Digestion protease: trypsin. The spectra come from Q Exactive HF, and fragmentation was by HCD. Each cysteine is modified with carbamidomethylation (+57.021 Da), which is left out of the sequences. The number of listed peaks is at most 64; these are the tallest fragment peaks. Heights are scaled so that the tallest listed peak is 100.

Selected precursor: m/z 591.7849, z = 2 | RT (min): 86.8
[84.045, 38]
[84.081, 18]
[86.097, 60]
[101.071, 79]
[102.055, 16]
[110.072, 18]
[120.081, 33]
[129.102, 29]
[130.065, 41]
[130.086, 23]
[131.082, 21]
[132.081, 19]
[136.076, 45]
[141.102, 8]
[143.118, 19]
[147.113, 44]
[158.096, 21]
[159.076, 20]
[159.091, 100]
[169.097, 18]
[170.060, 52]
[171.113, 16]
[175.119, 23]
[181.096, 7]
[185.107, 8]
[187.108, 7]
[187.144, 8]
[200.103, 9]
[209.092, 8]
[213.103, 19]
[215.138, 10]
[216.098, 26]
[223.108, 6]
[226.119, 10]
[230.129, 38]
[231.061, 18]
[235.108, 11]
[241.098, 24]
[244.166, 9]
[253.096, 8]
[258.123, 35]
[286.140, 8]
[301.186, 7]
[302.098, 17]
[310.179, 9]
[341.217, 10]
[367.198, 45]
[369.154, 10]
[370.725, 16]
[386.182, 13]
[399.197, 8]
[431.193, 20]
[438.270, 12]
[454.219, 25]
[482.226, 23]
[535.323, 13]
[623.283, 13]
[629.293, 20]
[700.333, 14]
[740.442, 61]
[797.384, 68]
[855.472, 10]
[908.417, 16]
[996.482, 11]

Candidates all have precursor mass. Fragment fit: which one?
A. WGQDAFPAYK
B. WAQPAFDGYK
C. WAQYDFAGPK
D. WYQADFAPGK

Answer: B

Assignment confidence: 99%
Labelled peaks:
immonium Q-NH3	84.045
immonium K-NH3	84.081
immonium Q	101.071
immonium F	120.081
y1-H2O	129.102
y1-NH3	130.086
immonium Y	136.076
y1	147.113
immonium W	159.091
a2	230.129
b2	258.123
y2	310.179
y3	367.198
b3-NH3	369.154
b3	386.182
y7++	399.197
PAFD internal	431.193
y8-H2O++	454.219
y4	482.226
y5	629.293
y6	700.333
y7	797.384
y8-NH3	908.417
y9	996.482